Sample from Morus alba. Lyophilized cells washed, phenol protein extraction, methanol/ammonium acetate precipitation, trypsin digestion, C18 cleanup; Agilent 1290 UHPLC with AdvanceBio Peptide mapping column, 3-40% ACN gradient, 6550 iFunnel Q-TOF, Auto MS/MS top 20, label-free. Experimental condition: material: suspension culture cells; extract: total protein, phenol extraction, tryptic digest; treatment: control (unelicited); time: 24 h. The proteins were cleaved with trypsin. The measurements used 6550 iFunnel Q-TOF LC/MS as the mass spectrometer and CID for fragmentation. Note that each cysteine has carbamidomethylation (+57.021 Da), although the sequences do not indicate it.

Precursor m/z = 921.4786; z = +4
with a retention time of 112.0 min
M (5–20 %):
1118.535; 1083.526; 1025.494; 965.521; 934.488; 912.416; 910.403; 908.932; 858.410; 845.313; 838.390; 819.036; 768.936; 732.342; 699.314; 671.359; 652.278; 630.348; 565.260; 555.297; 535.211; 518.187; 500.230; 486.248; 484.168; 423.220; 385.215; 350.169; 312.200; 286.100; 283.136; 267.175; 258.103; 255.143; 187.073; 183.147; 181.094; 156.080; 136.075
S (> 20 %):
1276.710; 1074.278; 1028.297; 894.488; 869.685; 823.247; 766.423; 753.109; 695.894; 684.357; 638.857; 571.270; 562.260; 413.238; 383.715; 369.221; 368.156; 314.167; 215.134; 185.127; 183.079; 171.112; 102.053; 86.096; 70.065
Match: AIEAEGIPYTYVSSNLFAGYFLPTLAQPGATAPPR
Confidence: fairly high
Modifications: none
Calculated mass: 3681.8719 Da
Precursor mass error: +3.6 ppm
Share of listed intensity explained: 46%
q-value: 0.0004
Measured neutral mass: 3681.885 Da
Order not shown by the fragments: A1-I2, E5-G6, P8-Y20, F21-L22, P23-L25, P28-A32, P33-R35
Peaks accounted for: 369.221 is y3, 766.423 is y8, 383.715 is y8(2+), 894.488 is y9, 965.521 is y10, 1276.710 is y13, 638.857 is y13(2+), 768.936 is y15(2+), 185.127 is b2, 314.167 is b3, 385.215 is b4, 571.270 is b6, 684.357 is b7, 255.143 is y2-NH3, 630.348 is y13-NH3(2+), 171.112 is GI internal, 187.073 is EG internal, 70.065 is Imm-P, 86.096 is Imm-L/I, 136.075 is Imm-Y